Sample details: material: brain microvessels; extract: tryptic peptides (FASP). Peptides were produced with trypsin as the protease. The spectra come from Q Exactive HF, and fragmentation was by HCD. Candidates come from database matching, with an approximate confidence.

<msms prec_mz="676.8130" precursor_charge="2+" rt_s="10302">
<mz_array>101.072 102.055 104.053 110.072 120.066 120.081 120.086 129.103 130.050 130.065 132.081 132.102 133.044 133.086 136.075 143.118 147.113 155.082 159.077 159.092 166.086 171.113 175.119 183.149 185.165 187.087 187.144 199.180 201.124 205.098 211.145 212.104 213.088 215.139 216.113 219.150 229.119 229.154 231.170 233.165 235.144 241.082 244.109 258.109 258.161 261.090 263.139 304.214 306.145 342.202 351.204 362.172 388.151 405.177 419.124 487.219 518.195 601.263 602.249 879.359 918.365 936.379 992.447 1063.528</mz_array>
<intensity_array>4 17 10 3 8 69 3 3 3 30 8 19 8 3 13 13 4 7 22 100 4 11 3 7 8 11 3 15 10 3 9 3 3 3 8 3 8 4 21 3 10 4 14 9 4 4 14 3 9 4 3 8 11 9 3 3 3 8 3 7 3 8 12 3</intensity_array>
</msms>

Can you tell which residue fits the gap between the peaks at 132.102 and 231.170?
The gap is 99.068, which matches valine (V), residue mass 99.068.

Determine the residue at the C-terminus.
L/I, that is, leucine or isoleucine.

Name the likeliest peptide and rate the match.
QEFVDMEGWVL (99%)

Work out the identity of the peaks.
{"101.072": "a1", "102.055": "imm. E", "104.053": "imm. M", "120.081": "imm. F", "132.102": "y1", "159.092": "imm. W", "216.113": "int(GW-CO)", "231.170": "y2", "241.082": "b2-NH3", "244.109": "int(GW)", "258.109": "b2", "261.090": "int(ME)", "362.172": "int(FVD)", "388.151": "b3-NH3", "405.177": "b3", "487.219": "b4-NH3", "601.263": "b5-H2O", "602.249": "b5-NH3", "879.359": "b7", "918.365": "b8-H2O", "936.379": "b8"}

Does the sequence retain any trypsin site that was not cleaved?
Missed cleavages: none.

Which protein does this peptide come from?
Laminin subunit alpha-5 (LAMA5, O15230), residues 1645 to 1655.

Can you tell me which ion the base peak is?
m/z 159.092 represents imm. W, namely the immonium ion of tryptophan.